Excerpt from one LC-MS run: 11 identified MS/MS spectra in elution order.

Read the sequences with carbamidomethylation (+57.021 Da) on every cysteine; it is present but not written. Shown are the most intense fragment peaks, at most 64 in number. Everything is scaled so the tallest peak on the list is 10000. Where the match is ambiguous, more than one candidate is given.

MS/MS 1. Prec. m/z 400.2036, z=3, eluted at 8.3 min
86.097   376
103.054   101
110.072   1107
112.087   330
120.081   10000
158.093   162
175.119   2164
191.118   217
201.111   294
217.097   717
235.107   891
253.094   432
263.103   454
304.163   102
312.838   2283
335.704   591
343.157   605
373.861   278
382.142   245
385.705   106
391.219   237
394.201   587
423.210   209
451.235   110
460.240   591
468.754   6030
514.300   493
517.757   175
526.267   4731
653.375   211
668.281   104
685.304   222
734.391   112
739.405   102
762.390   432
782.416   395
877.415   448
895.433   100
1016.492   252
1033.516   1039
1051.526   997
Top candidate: FDHERIPER
Certainty: very high
Mods: none; Formula: C52H79N17O16; Calculated monoisotopic mass: 1197.5891 Da; Error: -0.1 ppm; Matched intensity: 92%; Bond coverage: 7 of 8
Fragment matches: 86.097 (imm(L/I)) | 110.072 (imm(H)) | 112.087 (imm(R-NH3)) | 120.081 (imm(F)) | 158.093 (y1-NH3) | 175.119 (y1) | 201.111 (y3^2) | 235.107 (a2) | 253.094 (internal-DH) | 263.103 (b2) | 304.163 (y2) | 312.838 (y7^3) | 335.704 (y5^2) | 343.157 (b5^2) | 391.219 (y6-H2O^2) | 394.201 (prec-H2O^3) | 423.210 (internal-HER) | 460.240 (y7-NH3^2) | 468.754 (y7^2) | 514.300 (y4) | 517.757 (y8-NH3^2) | 526.267 (y8^2) | 653.375 (y5-NH3) | 668.281 (b5-NH3) | 685.304 (b5) | 782.416 (y6-NH3) | 895.433 (b7) | 1033.516 (y8-H2O) | 1051.526 (y8)

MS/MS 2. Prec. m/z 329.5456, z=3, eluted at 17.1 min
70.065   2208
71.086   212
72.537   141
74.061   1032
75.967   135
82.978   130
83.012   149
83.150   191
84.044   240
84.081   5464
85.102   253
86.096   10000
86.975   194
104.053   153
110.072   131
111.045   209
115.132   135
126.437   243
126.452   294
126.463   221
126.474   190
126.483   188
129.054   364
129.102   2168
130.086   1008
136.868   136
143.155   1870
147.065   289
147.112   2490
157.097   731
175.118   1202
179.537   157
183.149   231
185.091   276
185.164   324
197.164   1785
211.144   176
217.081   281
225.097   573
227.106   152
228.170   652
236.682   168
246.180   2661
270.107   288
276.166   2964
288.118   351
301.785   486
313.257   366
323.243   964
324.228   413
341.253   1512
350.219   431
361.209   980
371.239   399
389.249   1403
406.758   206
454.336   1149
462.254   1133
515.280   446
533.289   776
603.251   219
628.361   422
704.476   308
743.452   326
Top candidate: KVLLATDVK
Certainty: very high
Mods: none; Formula: C45H83N11O13; Calculated monoisotopic mass: 985.6172 Da; Error: -2.2 ppm; Matched intensity: 63%; Bond coverage: 7 of 8
Fragment matches: 74.061 (y1^2) | 84.081 (imm(K-NH3)) | 86.096 (imm(L/I)) | 129.102 (y1-H2O) | 130.086 (y1-NH3) | 147.112 (y1) | 211.144 (b2-NH3) | 217.081 (internal-TD) | 228.170 (b2) | 246.180 (y2) | 270.107 (internal-ATD-H2O) | 288.118 (internal-ATD) | 313.257 (a3) | 323.243 (b3-H2O) | 324.228 (b3-NH3) | 341.253 (b3) | 361.209 (y3) | 454.336 (b4) | 462.254 (y4) | 515.280 (y5-H2O) | 533.289 (y5) | 628.361 (y6-H2O)

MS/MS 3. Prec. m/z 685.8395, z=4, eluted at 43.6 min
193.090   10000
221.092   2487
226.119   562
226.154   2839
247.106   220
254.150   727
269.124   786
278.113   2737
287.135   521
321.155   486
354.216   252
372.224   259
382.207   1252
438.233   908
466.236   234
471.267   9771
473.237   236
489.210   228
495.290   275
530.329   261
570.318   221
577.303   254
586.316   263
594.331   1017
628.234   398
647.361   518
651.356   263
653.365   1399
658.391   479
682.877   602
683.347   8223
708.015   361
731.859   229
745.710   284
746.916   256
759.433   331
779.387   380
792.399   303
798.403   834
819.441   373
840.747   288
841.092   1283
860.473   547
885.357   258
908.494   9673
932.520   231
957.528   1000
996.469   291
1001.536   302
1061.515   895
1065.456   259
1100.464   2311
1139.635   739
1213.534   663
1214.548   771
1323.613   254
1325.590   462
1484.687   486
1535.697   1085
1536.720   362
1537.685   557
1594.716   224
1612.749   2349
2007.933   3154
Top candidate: GYGAGTIIGGTKEPDNWDPKPDPQAR
Certainty: high
Mods: none; Formula: C120H182N34O40; Calculated monoisotopic mass: 2739.3253 Da; Error: +1.3 ppm; Matched intensity: 52%; Bond coverage: 6 of 25
Fragment matches: 221.092 (b2) | 226.119 (internal-PQ) | 226.154 (internal-PK) | 278.113 (b3) | 287.135 (internal-GAGT) | 438.233 (internal-DPKP) | 471.267 (y4) | 489.210 (b6-H2O) | 628.234 (internal-PDNWD) | 683.347 (y6) | 840.747 (y24^3) | 908.494 (y8) | 2007.933 (y18)

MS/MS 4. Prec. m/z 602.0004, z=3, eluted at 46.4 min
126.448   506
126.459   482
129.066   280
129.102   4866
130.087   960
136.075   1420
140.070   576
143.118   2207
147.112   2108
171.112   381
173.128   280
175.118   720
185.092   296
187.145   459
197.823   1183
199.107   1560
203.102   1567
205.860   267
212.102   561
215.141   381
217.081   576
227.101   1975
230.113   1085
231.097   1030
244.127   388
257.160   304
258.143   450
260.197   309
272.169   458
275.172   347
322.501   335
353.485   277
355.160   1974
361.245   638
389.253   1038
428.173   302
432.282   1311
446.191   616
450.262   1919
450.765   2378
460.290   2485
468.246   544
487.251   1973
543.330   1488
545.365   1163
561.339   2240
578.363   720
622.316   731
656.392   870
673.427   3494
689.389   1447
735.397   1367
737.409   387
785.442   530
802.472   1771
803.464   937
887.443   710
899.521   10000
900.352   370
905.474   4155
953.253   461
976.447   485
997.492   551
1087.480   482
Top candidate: KLFATQTDPEQIATIK
Certainty: very high
Mods: none; Formula: C81H134N20O26; Calculated monoisotopic mass: 1802.9778 Da; Error: +0.9 ppm; Matched intensity: 68%; Bond coverage: 12 of 15
Fragment matches: 129.102 (y1-H2O) | 130.087 (y1-NH3) | 147.112 (y1) | 187.145 (internal-TI-CO) | 199.107 (internal-PE-CO) | 212.102 (internal-TQ-H2O) | 215.141 (internal-TI) | 217.081 (internal-TD) | 227.101 (internal-PE) | 230.113 (internal-TQ) | 260.197 (y2) | 272.169 (b5-H2O^2) | 355.160 (internal-PEQ) | 361.245 (y3) | 389.253 (b3) | 432.282 (y4) | 446.191 (internal-TQTD) | 450.262 (y8^2) | 460.290 (b4) | 468.246 (internal-PEQI) | 543.330 (b5-H2O) | 545.365 (y5) | 561.339 (b5) | 656.392 (y6-NH3) | 673.427 (y6) | 689.389 (b6) | 785.442 (y7-NH3) | 802.472 (y7) | 899.521 (y8) | 905.474 (b8)

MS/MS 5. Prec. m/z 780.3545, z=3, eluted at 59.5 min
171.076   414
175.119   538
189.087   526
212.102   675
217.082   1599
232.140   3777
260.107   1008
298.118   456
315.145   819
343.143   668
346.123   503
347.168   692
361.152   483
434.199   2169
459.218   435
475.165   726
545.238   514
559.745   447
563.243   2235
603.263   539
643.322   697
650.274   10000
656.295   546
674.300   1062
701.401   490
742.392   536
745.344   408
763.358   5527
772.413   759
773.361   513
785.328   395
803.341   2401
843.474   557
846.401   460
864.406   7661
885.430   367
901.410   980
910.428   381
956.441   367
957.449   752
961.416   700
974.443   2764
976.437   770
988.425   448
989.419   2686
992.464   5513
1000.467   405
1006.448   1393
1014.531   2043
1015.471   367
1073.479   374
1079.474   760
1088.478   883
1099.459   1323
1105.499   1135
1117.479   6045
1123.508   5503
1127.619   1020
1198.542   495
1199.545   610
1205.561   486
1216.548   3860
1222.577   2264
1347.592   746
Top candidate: TDEEKAEWQVMQTLSESDGR
Certainty: very high
Mods: none; Formula: C96H151N27O39S; Calculated monoisotopic mass: 2338.0383 Da; Error: +1.4 ppm; Matched intensity: 78%; Bond coverage: 18 of 19
Fragment matches: 175.119 (y1) | 189.087 (a2) | 217.082 (b2) | 232.140 (y2) | 260.107 (internal-MQ) | 315.145 (internal-WQ) | 343.143 (internal-MQT-H2O) | 346.123 (b3) | 347.168 (y3) | 361.152 (internal-MQT) | 434.199 (y4) | 475.165 (b4) | 563.243 (y5) | 603.263 (b5) | 650.274 (y6) | 656.295 (b6-H2O) | 674.300 (b6) | 745.344 (y7-H2O) | 763.358 (y7) | 785.328 (b7-H2O) | 803.341 (b7) | 846.401 (y8-H2O) | 864.406 (y8) | 988.425 (b17-NH3^2) | 989.419 (b8) | 992.464 (y9) | 1099.459 (b9-H2O) | 1105.499 (y10-H2O) | 1117.479 (b9) | 1123.508 (y10) | 1198.542 (b10-H2O) | 1199.545 (b10-H2O isotope) | 1216.548 (b10) | 1222.577 (y11) | 1347.592 (b11)

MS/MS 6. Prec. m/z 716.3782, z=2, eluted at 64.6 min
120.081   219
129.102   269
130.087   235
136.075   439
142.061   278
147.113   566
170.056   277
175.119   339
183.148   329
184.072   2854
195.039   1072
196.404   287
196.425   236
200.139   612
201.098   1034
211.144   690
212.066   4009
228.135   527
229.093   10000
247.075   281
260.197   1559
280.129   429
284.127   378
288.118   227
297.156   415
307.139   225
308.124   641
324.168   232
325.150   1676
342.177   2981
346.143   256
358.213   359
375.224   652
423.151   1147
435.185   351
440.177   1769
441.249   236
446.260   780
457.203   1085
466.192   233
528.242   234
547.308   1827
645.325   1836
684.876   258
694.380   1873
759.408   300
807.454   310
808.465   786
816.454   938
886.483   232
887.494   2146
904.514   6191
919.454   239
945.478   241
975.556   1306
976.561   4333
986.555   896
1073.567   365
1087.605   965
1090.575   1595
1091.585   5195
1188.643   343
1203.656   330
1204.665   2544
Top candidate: NNLDAPLFTADLK
Certainty: very high
Mods: none; Formula: C64H102N16O21; Calculated monoisotopic mass: 1430.7405 Da; Error: +0.9 ppm; Matched intensity: 63%; Bond coverage: 11 of 12
Fragment matches: 120.081 (imm(F)) | 129.102 (y1-H2O) | 130.087 (y1-NH3) | 147.113 (y1) | 183.148 (internal-PL-CO) | 200.139 (internal-NL-CO) | 201.098 (a2) | 211.144 (internal-PL) | 212.066 (b2-NH3) | 228.135 (internal-NL) | 229.093 (b2) | 260.197 (y2) | 288.118 (internal-TAD) | 324.168 (b3-H2O) | 325.150 (b3-NH3) | 342.177 (b3) | 358.213 (internal-PLF) | 375.224 (y3) | 435.185 (internal-FTAD) | 440.177 (b4-NH3) | 446.260 (y4) | 457.203 (b4) | 528.242 (b5) | 547.308 (y5) | 645.325 (internal-PLFTAD) | 694.380 (y6) | 807.454 (y7) | 887.494 (y8-NH3) | 904.514 (y8) | 975.556 (y9) | 1090.575 (y10) | 1203.656 (y11)

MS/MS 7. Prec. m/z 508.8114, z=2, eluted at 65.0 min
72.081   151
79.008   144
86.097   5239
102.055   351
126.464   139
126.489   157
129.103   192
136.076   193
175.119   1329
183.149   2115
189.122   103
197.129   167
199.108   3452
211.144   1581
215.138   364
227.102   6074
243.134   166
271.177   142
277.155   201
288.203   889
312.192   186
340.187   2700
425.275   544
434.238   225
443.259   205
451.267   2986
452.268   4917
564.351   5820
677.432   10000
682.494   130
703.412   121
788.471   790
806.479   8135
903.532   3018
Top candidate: LPEILYLR
Certainty: very high
Mods: none; Formula: C49H81N11O12; Calculated monoisotopic mass: 1015.6066 Da; Error: +1.6 ppm; Matched intensity: 97%; Bond coverage: 7 of 7
Fragment matches: 86.097 (imm(L/I)) | 102.055 (imm(E)) | 136.076 (imm(Y)) | 175.119 (y1) | 183.149 (a2) | 199.108 (internal-PE-CO) | 211.144 (b2) | 215.138 (internal-EI-CO) | 227.102 (internal-PE) | 243.134 (internal-EI) | 271.177 (y2-NH3) | 277.155 (internal-LY) | 288.203 (y2) | 312.192 (a3) | 340.187 (b3) | 434.238 (y3-NH3) | 443.259 (y7-H2O^2) | 451.267 (y3) | 452.268 (y7^2) | 564.351 (y4) | 677.432 (y5) | 788.471 (y6-H2O) | 806.479 (y6) | 903.532 (y7)

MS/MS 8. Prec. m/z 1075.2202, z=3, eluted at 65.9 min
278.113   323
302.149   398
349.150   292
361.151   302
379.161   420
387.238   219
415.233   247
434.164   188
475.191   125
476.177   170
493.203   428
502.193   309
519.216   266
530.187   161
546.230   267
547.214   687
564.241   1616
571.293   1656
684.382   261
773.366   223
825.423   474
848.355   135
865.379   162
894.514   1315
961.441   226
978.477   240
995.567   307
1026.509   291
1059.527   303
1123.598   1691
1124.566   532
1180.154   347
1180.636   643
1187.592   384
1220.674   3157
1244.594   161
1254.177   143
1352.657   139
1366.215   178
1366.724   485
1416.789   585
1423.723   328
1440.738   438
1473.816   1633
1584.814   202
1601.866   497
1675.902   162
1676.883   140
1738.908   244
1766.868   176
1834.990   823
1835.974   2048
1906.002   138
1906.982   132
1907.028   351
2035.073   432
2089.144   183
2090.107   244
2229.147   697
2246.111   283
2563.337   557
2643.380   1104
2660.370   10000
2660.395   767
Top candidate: NTYNAPGFLPNGAAPHQGPVPGATPLLPNQGR
Certainty: very high
Mods: none; Formula: C144H219N43O42; Calculated monoisotopic mass: 3222.6323 Da; Error: +2.0 ppm; Matched intensity: 59%; Bond coverage: 18 of 31
Fragment matches: 278.113 (internal-YN) | 302.149 (internal-PGF) | 349.150 (internal-YNA) | 361.151 (b3-H2O) | 379.161 (b3) | 415.233 (internal-PGFL) | 475.191 (b4-H2O) | 476.177 (b4-NH3) | 493.203 (b4) | 546.230 (b5-H2O) | 547.214 (b5-NH3) | 564.241 (b5) | 571.293 (y5) | 684.382 (y6) | 848.355 (b8-NH3) | 865.379 (b8) | 894.514 (y8) | 961.441 (b9-NH3) | 978.477 (b9) | 995.567 (y9) | 1123.598 (y23^2) | 1180.154 (y24^2) | 1220.674 (y12) | 1366.215 (y28^2) | 1366.724 (b28-H2O^2) | 1416.789 (y14) | 1423.723 (b29-H2O^2) | 1473.816 (y15) | 1601.866 (y16) | 1738.908 (y17) | 1835.974 (y18) | 1907.028 (y19) | 2035.073 (y21) | 2229.147 (y23-NH3) | 2563.337 (y26) | 2643.380 (y27-NH3) | 2660.395 (y27)

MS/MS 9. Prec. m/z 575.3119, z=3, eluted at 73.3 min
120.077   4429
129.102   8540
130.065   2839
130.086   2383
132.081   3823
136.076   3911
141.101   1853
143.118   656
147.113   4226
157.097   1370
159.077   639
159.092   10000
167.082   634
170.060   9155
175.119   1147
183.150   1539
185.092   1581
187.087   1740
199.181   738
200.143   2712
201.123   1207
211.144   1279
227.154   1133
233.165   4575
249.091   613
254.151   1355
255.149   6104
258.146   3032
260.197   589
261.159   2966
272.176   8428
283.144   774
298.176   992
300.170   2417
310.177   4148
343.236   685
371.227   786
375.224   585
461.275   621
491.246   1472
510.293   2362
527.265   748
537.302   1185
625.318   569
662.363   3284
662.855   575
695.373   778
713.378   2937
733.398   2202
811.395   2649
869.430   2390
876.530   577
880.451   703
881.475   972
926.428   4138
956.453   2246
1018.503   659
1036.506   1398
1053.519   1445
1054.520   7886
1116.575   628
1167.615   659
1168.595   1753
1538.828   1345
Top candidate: FLLSPLPSSSSAFATAK
Certainty: very high
Mods: none; Formula: C80H126N18O24; Calculated monoisotopic mass: 1722.9192 Da; Error: -3.1 ppm; Matched intensity: 23%; Bond coverage: 9 of 16
Fragment matches: 129.102 (y1-H2O) | 130.086 (y1-NH3) | 147.113 (y1) | 201.123 (y2-NH3) | 233.165 (a2) | 261.159 (b2) | 461.275 (b4) | 527.265 (y11^2) | 537.302 (y5) | 695.373 (y7) | 869.430 (y9) | 956.453 (y10) | 1036.506 (y11-NH3) | 1053.519 (y11) | 1116.575 (b11)
Probably mixed in: WLTGVIKDWDSLYK [z=3] - 300.170 (b2) | 310.177 (y2) | 510.293 (y4) | 625.318 (y5) | 811.395 (y6) | 926.428 (y7) | 1054.520 (y8)

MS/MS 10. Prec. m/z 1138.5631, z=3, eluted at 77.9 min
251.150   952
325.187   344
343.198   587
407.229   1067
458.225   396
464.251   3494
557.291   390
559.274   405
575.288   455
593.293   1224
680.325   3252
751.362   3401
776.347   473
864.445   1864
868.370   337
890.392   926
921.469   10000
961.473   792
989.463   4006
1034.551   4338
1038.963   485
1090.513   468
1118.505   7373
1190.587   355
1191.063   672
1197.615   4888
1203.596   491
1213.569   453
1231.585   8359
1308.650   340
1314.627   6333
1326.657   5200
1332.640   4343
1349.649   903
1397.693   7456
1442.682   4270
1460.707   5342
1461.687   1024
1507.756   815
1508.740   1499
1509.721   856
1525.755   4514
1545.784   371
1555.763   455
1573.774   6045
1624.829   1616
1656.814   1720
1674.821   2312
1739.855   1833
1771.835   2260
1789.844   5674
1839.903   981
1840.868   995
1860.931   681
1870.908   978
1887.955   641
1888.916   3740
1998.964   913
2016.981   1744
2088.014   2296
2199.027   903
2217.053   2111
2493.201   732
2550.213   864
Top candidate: LHLDHCNVELTQLTDVQAEYLGLASEGPYK
Certainty: very high
Mods: only the fixed ones; Formula: C150H233N39O50S; Calculated monoisotopic mass: 3412.6609 Da; Error: +1.9 ppm; Matched intensity: 94%; Bond coverage: 23 of 29
Fragment matches: 251.150 (b2) | 325.187 (internal-LTQ-H2O) | 343.198 (internal-LTQ) | 407.229 (y3) | 458.225 (internal-QLTD) | 464.251 (y4) | 575.288 (y5-H2O) | 593.293 (y5) | 680.325 (y6) | 751.362 (y7) | 776.347 (b6) | 864.445 (y8) | 890.392 (b7) | 921.469 (y9) | 961.473 (a8) | 989.463 (b8) | 1034.551 (y10) | 1090.513 (a9) | 1118.505 (b9) | 1197.615 (y11) | 1203.596 (a10) | 1213.569 (b10-H2O) | 1231.585 (b10) | 1308.650 (y12-H2O) | 1314.627 (b11-H2O) | 1326.657 (y12) | 1332.640 (b11) | 1397.693 (y13) | 1442.682 (b12-H2O) | 1460.707 (b12) | 1507.756 (y14-H2O) | 1508.740 (y14-NH3) | 1525.755 (y14) | 1545.784 (a13) | 1555.763 (b13-H2O) | 1573.774 (b13) | 1624.829 (y15) | 1656.814 (b14-H2O) | 1674.821 (b14) | 1739.855 (y16) | 1771.835 (b15-H2O) | 1789.844 (b15) | 1860.931 (a16) | 1870.908 (b16-H2O) | 1888.916 (b16) | 1998.964 (b17-H2O) | 2016.981 (b17) | 2088.014 (b18) | 2199.027 (b19-H2O) | 2217.053 (b19) | 2493.201 (b21) | 2550.213 (b22)

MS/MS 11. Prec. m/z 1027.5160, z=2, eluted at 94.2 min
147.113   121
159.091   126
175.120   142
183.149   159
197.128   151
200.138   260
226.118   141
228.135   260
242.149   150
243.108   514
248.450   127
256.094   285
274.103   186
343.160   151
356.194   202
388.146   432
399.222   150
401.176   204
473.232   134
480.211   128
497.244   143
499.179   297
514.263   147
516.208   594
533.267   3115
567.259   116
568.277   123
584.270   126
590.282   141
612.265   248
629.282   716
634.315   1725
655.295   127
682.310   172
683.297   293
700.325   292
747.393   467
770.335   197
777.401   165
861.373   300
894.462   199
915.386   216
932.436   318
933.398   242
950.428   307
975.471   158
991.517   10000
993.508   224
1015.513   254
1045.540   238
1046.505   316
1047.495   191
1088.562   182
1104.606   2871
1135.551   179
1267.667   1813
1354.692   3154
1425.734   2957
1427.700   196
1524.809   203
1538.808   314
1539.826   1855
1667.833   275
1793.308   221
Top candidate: DSANQLASYLPFLTPSSSR
Certainty: very high
Mods: none; Formula: C90H140N24O31; Calculated monoisotopic mass: 2053.0116 Da; Error: +2.8 ppm; Matched intensity: 80%; Bond coverage: 13 of 18
Fragment matches: 175.120 (y1) | 242.149 (internal-QL) | 243.108 (internal-NQ) | 256.094 (b3-H2O) | 274.103 (b3) | 356.194 (internal-NQL) | 388.146 (b4) | 399.222 (internal-LTPS) | 401.176 (internal-SANQ) | 499.179 (b5-NH3) | 516.208 (b5) | 533.267 (y5) | 612.265 (b6-NH3) | 629.282 (b6) | 634.315 (y6) | 682.310 (b7-H2O) | 683.297 (b7-NH3) | 700.325 (b7) | 747.393 (y7) | 770.335 (b8-NH3) | 894.462 (y8) | 933.398 (b9-NH3) | 950.428 (b9) | 991.517 (y9) | 1104.606 (y10) | 1267.667 (y11) | 1354.692 (y12) | 1425.734 (y13) | 1538.808 (y14)

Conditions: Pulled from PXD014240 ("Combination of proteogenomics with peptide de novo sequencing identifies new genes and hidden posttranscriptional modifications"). The sample was taken from Sordaria macrospora. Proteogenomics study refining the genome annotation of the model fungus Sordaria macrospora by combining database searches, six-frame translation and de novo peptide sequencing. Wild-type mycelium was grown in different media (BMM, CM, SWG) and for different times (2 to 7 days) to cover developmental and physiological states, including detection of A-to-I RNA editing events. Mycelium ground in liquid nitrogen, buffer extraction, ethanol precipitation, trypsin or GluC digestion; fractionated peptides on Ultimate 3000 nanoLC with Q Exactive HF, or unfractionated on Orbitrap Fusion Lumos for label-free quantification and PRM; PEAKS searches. Recorded for this sample: strain: R19027 (wild type); genotype: wild type; genome: PRJNA391581; material: mycelium; time: 7 days; medium: BMM liquid medium; method: trypsin digestion, pH 8. The protease used was trypsin.